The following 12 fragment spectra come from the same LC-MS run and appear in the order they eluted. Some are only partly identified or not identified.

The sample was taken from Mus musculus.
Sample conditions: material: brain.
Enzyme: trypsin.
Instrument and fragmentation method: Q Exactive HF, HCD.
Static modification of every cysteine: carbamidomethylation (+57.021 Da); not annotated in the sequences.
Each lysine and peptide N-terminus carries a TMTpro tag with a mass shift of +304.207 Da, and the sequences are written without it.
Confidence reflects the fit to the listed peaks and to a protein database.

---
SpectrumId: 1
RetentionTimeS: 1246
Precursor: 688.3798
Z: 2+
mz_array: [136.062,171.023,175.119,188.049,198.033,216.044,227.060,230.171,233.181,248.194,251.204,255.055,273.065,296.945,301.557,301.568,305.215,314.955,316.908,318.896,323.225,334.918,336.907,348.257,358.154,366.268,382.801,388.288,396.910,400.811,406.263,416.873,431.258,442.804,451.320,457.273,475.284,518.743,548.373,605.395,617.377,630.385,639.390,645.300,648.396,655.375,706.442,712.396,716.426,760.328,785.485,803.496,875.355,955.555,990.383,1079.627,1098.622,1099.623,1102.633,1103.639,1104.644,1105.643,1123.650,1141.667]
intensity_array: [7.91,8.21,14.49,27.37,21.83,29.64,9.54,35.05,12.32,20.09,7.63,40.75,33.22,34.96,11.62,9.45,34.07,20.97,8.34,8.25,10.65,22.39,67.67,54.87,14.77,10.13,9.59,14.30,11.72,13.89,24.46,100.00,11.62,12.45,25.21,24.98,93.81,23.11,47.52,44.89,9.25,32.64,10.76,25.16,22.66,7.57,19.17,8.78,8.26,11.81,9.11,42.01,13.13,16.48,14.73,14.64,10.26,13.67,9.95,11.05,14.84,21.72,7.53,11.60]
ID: TS(ph)PTGPK 0.99
Fragment ions: y1 at 451.320; y2 at 548.373; y3 at 605.395; y4 at 706.442; y5 at 803.496; b1 at 406.263; y5-H2O at 785.485; b2-H3PO4 at 475.284; prec-H3PO4²⁺ at 639.390; whole tag at 305.215

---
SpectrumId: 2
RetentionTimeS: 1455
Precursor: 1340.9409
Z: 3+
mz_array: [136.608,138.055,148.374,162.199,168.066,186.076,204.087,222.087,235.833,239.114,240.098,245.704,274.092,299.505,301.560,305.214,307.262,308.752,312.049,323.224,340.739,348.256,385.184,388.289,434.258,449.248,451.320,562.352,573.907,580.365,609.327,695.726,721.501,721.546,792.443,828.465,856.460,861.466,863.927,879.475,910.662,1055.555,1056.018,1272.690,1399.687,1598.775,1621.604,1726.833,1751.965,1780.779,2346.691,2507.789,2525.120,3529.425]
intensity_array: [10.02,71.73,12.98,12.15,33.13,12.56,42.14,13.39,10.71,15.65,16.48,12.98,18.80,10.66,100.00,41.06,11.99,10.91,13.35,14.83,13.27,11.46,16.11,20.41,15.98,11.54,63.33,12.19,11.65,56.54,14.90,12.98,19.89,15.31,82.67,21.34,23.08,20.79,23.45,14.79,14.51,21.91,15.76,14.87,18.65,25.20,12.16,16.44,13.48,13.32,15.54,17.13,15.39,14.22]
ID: EREHQASQEAQQQQQQQGLS(ph)DQDS(ph)PDEK 0.90
Fragment ions: y1 at 451.320; y2 at 580.365; y4 at 792.443; b1 at 434.258; b4 at 856.460; b6 at 1055.555; b9 at 1399.687; b11 at 1598.775; b12 at 1726.833; b12²⁺ at 863.927; b15²⁺ at 1056.018; y2-H2O at 562.352; y5-H3PO4 at 861.466; a4 at 828.465; int. QQQ at 385.184; whole tag at 305.214

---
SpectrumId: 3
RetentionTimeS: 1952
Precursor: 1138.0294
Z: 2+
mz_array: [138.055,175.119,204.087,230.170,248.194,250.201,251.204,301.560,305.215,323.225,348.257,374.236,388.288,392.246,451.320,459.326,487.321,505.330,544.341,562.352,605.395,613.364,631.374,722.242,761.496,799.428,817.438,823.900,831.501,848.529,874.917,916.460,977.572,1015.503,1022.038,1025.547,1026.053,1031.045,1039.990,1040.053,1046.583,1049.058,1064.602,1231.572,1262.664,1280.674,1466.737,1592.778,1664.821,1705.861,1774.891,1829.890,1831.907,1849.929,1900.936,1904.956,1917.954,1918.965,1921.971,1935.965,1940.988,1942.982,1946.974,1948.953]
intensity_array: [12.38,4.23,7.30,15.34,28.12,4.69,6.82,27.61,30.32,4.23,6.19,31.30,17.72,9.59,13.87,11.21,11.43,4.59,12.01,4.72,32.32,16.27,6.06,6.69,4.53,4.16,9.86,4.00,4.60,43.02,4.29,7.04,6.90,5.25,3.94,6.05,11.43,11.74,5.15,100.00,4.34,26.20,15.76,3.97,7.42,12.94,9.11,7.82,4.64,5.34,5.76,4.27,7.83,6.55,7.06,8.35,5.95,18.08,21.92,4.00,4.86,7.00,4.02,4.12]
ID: SLGS(ph)GES(ph)ESESRPGK 0.60; alternatively S(ph)LGSGES(ph)ESESRPGK 0.25; alternatively SLGS(ph)GESES(ph)ESRPGK 0.05
The peaks do not settle the modification site.
Fragment ions (best match): y1 at 451.320; y3 at 605.395; y4 at 761.496; y5 at 848.529; y6 at 977.572; y7 at 1064.602; b1 at 392.246; b2 at 505.330; b3 at 562.352; y5-NH3 at 831.501; y7-H2O at 1046.583; y9-H3PO4 at 1262.664; b2-H2O at 487.321; b3-H2O at 544.341; b4-H3PO4 at 631.374; b6-H3PO4 at 817.438; whole tag at 305.215

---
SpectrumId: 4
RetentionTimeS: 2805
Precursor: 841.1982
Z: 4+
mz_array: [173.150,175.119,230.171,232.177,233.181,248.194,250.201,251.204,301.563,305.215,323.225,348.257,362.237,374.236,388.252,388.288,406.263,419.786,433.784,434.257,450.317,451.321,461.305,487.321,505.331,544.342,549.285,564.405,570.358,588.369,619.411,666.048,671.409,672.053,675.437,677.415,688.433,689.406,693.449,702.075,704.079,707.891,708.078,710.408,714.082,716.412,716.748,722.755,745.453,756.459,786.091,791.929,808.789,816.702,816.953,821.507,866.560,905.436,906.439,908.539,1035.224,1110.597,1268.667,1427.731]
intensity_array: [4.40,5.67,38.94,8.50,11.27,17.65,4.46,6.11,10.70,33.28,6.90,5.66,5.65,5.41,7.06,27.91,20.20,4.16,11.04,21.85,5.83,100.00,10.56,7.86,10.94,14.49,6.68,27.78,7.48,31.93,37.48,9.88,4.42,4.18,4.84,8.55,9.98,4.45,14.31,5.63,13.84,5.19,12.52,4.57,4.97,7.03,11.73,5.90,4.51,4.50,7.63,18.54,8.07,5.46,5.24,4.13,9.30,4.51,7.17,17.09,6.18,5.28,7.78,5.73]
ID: EKPNS(ph)GGTKSDSASDSQEIK 0.30; alternatively EKPNSGGTKS(ph)DSASDSQEIK 0.30; alternatively EKPNSGGT(ph)KSDSASDSQEIK 0.15; alternatively EKPNSGGTKSDS(ph)ASDSQEIK 0.10
The peaks do not settle the modification site.
Fragment ions (best match): y1 at 451.321; y2 at 564.405; y3 at 693.449; y4 at 821.507; y5 at 908.539; y7 at 1110.597; y9 at 1268.667; b1 at 434.257; b2 at 866.560; b2²⁺ at 433.784; y3-H2O at 675.437; a1 at 406.263; prec-H3PO4⁴⁺ at 816.702; whole tag at 305.215; prec-H3PO4⁴⁺ 13C at 816.953

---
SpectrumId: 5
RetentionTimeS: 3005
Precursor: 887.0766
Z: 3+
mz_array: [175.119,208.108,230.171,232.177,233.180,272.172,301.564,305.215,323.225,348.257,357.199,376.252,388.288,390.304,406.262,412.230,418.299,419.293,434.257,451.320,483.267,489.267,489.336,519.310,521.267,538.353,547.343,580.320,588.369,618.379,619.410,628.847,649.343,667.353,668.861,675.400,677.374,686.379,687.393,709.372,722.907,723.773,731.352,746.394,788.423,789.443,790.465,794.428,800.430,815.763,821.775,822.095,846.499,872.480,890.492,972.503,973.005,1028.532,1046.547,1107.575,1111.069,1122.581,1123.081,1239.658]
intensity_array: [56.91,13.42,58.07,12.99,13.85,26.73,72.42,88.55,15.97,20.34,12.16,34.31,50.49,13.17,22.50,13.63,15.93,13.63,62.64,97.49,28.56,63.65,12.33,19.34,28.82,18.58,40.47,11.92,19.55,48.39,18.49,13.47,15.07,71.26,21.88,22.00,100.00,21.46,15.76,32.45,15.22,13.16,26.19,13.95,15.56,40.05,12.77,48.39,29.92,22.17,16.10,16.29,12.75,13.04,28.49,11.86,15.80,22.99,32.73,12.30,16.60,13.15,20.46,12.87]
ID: ELAGNTSS(ph)PPLS(ph)PGRPSPM(ox)QR 0.75; alternatively ELAGNTS(ph)SPPLS(ph)PGRPSPM(ox)QR 0.10
The peaks do not settle the modification site.
Fragment ions (best match): y1 at 175.119; y6 at 731.352; y9²⁺ at 521.267; b1 at 434.257; b2 at 547.343; b3 at 618.379; b4 at 675.400; b5 at 789.443; b6 at 890.492; y4-CH4SO at 483.267; y6-CH4SO at 667.353; y9-CH4SO²⁺ at 489.267; y13-H3PO4²⁺ at 709.372; b6-H2O at 872.480; b8-H3PO4 at 1046.547; a1 at 406.262; whole tag at 305.215

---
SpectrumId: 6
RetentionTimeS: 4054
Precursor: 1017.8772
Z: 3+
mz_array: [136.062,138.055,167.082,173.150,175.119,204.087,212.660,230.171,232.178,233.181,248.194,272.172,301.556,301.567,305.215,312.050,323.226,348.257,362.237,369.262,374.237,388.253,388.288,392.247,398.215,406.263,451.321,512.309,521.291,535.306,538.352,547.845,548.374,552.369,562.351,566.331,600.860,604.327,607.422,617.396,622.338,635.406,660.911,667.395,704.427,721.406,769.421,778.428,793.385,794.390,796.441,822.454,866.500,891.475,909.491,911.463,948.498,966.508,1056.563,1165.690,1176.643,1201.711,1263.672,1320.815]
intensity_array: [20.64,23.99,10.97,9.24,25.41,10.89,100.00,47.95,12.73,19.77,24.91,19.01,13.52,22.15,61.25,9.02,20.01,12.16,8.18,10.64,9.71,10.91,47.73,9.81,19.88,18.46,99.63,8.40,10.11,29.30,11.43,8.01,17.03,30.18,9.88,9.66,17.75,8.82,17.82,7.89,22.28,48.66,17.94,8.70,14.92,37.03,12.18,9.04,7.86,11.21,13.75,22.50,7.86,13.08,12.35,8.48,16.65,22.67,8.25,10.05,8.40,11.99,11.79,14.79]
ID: TESVTSGPLSPEGSPSKS(ph)PSK 0.98
Fragment ions: y1 at 451.321; y2 at 538.352; y3 at 635.406; b1 at 406.263; b2 at 535.306; b3 at 622.338; b4 at 721.406; b5 at 822.454; b6 at 909.491; b7 at 966.508; b9 at 1176.643; b10 at 1263.672; y3-H2O at 617.396; y4-H3PO4 at 704.427; y7-H3PO4 at 1320.815; y7-H3PO4²⁺ at 660.911; b3-H2O at 604.327; b6-H2O at 891.475; b7-H2O at 948.498; whole tag at 305.215

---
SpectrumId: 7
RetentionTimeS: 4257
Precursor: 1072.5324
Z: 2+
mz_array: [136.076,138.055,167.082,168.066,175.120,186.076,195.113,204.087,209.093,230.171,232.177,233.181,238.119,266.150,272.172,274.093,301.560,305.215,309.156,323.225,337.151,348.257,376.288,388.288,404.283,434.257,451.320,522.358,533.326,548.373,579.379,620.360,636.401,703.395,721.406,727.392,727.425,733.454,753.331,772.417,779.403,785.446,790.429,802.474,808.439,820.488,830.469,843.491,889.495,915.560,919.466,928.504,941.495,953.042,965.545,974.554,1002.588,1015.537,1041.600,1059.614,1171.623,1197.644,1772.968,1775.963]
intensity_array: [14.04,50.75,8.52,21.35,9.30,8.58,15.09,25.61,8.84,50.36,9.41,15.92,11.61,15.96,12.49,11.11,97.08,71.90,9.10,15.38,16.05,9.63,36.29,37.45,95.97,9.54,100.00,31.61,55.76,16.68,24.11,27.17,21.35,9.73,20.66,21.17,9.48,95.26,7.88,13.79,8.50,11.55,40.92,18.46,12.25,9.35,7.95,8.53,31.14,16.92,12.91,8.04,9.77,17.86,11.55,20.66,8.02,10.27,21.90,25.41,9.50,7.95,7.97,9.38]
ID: VESTS(ph)VGSIS(ph)PGGAK 0.90; alternatively VESTS(ph)VGS(ph)ISPGGAK 0.05
The peaks do not settle the modification site.
Fragment ions (best match): y1 at 451.320; y2 at 522.358; y3 at 579.379; y4 at 636.401; y5 at 733.454; b1 at 404.283; b2 at 533.326; b3 at 620.360; b4 at 721.406; y6-H3PO4 at 802.474; y7-H3PO4 at 915.560; y8-H3PO4 at 1002.588; y9-H3PO4 at 1059.614; b4-H2O at 703.395; b5-H3PO4 at 790.429; b6-H3PO4 at 889.495; a1 at 376.288; whole tag at 305.215

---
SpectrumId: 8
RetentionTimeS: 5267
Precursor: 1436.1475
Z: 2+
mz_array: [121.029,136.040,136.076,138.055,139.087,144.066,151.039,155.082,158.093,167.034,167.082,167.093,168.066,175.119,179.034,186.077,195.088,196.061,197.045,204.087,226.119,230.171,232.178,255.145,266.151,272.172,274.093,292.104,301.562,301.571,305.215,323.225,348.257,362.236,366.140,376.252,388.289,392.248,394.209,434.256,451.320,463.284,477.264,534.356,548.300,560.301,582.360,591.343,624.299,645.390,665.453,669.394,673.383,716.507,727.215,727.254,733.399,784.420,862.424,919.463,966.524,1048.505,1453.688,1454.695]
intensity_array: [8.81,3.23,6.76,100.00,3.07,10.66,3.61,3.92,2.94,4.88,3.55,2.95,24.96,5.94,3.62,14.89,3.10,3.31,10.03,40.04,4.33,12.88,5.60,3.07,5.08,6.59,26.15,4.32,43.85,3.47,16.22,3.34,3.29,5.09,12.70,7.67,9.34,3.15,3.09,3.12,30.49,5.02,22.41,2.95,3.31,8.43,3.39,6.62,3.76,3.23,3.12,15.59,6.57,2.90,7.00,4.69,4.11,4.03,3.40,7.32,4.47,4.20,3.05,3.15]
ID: GDM(ox)IS(ph)QSGLSNSTES(ph)LDSMK 0.35; alternatively GDM(ox)ISQS(ph)GLSNSTES(ph)LDSMK 0.20; alternatively GDM(ox)ISQSGLS(ph)NSTES(ph)LDSMK 0.15; alternatively GDM(ox)ISQSGLSNS(ph)TES(ph)LDSMK 0.05
The peaks do not settle the modification site.
Fragment ions (best match): y1 at 451.320; y2 at 582.360; y3 at 669.394; y4 at 784.420; b1 at 362.236; b2 at 477.264; b3 at 624.299; y6-H3PO4 at 966.524; b3-CH4SO at 560.301; b4-CH4SO at 673.383; whole tag at 305.215

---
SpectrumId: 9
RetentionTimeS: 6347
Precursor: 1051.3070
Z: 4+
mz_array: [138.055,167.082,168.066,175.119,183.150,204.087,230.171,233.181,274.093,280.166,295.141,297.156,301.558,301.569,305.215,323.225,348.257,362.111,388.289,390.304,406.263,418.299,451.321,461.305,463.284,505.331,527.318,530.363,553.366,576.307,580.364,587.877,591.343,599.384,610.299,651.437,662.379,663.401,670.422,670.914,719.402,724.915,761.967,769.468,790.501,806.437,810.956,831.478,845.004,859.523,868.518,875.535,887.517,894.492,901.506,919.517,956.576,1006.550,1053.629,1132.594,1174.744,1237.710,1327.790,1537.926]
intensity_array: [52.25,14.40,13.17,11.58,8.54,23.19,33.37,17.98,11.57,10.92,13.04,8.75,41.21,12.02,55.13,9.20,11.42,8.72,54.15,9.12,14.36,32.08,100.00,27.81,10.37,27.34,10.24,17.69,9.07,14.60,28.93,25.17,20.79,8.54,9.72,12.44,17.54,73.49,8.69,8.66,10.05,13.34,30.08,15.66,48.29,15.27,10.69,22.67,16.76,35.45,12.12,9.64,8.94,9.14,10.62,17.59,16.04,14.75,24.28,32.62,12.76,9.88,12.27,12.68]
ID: TGQAGSLSGS(ph)PKPFS(ph)PQAPTPIMTKPDK 0.80; alternatively TGQAGSLSGS(ph)PKPFSPQAPT(ph)PIMTKPDK 0.15
The peaks do not settle the modification site.
Fragment ions (best match): y1 at 451.321; y3 at 663.401; y6 at 1327.790; y8 at 1537.926; y8²⁺ at 769.468; y10²⁺ at 868.518; b1 at 406.263; b2 at 463.284; b3 at 591.343; b4 at 662.379; b5 at 719.402; b6 at 806.437; b7 at 919.517; b8 at 1006.550; b7-H2O at 901.506; b10-H3PO4 at 1132.594; b12-H3PO4²⁺ at 831.478; int. PQA at 297.156; int. PIMTK at 875.535; whole tag at 305.215

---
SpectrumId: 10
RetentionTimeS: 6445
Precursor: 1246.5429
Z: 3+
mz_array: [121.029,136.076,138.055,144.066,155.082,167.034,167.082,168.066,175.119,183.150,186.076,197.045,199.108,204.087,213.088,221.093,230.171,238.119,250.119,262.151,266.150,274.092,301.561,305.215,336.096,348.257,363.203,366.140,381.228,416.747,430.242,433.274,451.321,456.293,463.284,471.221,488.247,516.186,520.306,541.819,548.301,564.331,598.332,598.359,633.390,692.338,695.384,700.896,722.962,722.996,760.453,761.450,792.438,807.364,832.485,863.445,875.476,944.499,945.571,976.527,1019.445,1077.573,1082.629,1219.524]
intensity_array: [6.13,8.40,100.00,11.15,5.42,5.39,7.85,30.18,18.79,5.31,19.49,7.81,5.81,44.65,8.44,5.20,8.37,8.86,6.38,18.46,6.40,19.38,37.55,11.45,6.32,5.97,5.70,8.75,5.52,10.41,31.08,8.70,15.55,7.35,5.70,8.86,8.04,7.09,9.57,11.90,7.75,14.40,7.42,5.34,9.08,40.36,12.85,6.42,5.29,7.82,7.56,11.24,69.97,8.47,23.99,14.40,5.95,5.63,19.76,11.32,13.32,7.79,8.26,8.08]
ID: SQLQALHIGM(ox)DS(ph)SSIGS(ph)GPGDAEPDDGFPESR 0.20; alternatively SQLQALHIGM(ox)DS(ph)S(ph)SIGSGPGDAEPDDGFPESR 0.15; alternatively SQLQALHIGM(ox)DSS(ph)SIGS(ph)GPGDAEPDDGFPESR 0.15; alternatively SQLQALHIGM(ox)DS(ph)SS(ph)IGSGPGDAEPDDGFPESR 0.15
The peaks do not settle the modification site.
Fragment ions (best match): y1 at 175.119; y2 at 262.151; y4 at 488.247; y6 at 692.338; y7 at 807.364; y9 at 1019.445; y11 at 1219.524; b2 at 520.306; b3 at 633.390; b4 at 761.450; b5 at 832.485; b6 at 945.571; b7 at 1082.629; b7²⁺ at 541.819; b8²⁺ at 598.359; y4-NH3 at 471.221; whole tag at 305.215

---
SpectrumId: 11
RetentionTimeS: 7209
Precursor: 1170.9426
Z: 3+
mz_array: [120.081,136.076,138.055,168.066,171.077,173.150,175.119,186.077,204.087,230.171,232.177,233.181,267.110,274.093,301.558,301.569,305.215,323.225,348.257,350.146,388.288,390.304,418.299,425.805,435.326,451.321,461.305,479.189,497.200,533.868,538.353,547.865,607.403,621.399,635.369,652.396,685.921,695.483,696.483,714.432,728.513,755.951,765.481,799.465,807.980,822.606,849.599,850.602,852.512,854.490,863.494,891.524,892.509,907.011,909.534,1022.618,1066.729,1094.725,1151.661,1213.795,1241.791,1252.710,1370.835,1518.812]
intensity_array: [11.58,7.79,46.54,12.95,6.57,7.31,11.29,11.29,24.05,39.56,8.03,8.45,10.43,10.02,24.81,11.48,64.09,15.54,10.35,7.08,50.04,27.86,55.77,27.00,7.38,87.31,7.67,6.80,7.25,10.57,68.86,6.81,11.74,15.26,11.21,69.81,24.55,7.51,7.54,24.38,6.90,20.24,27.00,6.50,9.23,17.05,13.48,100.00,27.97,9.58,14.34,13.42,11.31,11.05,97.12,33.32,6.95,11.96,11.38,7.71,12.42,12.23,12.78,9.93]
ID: LKPFFEGM(ox)SQS(ph)SSQTEIGSLNSK 0.25; alternatively LKPFFEGM(ox)SQSS(ph)SQTEIGSLNSK 0.25; alternatively LKPFFEGM(ox)S(ph)QSSSQTEIGSLNSK 0.25; alternatively LKPFFEGM(ox)SQSSS(ph)QTEIGSLNSK 0.20
The peaks do not settle the modification site.
Fragment ions (best match): y1 at 451.321; y2 at 538.353; y3 at 652.396; y4 at 765.481; y5 at 852.512; y6 at 909.534; y7 at 1022.618; y8 at 1151.661; y9 at 1252.710; b1 at 418.299; b2 at 850.602; b2²⁺ at 425.805; b4 at 1094.725; b4²⁺ at 547.865; b5 at 1241.791; b5²⁺ at 621.399; b6 at 1370.835; b6²⁺ at 685.921; b7²⁺ at 714.432; y3-NH3 at 635.369; y6-H2O at 891.524; y6-NH3 at 892.509; a1 at 390.304; a2 at 822.606; a4 at 1066.729; a5 at 1213.795; F immonium at 120.081; whole tag at 305.215

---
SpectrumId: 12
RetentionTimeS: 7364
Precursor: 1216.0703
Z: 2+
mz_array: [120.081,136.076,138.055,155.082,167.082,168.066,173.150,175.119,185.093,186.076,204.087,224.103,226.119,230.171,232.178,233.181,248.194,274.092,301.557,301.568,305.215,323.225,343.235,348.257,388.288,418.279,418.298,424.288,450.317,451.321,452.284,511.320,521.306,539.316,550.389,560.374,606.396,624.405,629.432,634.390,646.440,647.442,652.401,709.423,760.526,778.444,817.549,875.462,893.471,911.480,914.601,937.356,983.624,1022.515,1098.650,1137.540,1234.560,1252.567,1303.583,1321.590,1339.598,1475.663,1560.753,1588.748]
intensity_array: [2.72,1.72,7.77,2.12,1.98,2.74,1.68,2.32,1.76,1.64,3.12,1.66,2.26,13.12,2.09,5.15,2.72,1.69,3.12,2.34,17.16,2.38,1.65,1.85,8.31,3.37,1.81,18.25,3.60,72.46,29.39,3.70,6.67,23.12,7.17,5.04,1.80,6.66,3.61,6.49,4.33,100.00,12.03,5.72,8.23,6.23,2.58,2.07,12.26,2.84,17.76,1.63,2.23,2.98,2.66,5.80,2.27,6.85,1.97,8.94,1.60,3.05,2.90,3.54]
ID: FSIGS(ph)DEDDS(ph)PGLPVK 0.99
Fragment ions: y1 at 451.321; y2 at 550.389; y3 at 647.442; y4 at 760.526; y5 at 817.549; y6 at 914.601; b1 at 452.284; b2 at 539.316; b3 at 652.401; b4 at 709.423; y3-H2O at 629.432; y7-H3PO4 at 983.624; y8-H3PO4 at 1098.650; b2-H2O at 521.306; b3-H2O at 634.390; b5-H3PO4 at 778.444; b6-H3PO4 at 893.471; b7-H3PO4 at 1022.515; b8-H3PO4 at 1137.540; b9-H3PO4 at 1252.567; a1 at 424.288; a2 at 511.320; a3 at 624.405; int. PG at 155.082; F immonium at 120.081; whole tag at 305.215